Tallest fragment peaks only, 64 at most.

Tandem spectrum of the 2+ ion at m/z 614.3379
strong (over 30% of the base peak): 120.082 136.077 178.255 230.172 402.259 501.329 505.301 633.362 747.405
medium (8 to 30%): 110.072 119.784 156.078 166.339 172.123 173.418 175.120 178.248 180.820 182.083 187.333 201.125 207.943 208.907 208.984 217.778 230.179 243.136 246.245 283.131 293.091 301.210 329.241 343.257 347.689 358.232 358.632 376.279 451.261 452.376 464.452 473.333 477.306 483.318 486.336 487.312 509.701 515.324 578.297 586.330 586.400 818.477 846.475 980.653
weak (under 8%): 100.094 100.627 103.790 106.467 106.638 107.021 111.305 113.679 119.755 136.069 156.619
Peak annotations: imm F = 120.082; imm Y = 136.077; y1 = 182.083; cleaved tag = 230.172; y2 = 283.131; b1 = 301.210; b2 = 358.232; a3 = 477.306; b3 = 505.301; b4 = 633.362; b5 = 747.405; a6 = 818.477; b6 = 846.475
Peptide: [TMT6plex]-AGFQNVVTY 0.99
Modifications: a TMT 6/10/11-plex tag on the N-terminus | Cleavages seen: 8 of 8 | From protein: Uncharacterized protein (Dhaf_1268, B8G1B0) | Position in protein: 30-38 | Taxon: Desulfitobacterium hafniense | Peptide ends: one end was not made by the enzyme

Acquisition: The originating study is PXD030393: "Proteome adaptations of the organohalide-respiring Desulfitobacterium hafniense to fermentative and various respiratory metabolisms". Sample organism: Desulfitobacterium hafniense DCB-2. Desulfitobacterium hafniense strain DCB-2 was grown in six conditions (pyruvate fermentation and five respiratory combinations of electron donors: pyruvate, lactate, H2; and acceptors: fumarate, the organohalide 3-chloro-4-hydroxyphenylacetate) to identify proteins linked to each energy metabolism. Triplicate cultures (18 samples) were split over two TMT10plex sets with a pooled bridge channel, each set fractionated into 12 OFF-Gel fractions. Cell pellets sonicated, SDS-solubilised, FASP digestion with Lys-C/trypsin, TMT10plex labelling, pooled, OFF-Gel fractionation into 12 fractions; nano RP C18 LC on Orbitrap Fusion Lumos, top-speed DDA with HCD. Sample details: strain: DCB-2; material: cells; extract: OFF-Gel peptide fraction; fraction: 04. Digestion: trypsin. The peptide ions were fragmented by HCD; the mass spectrometer was Orbitrap Fusion Lumos.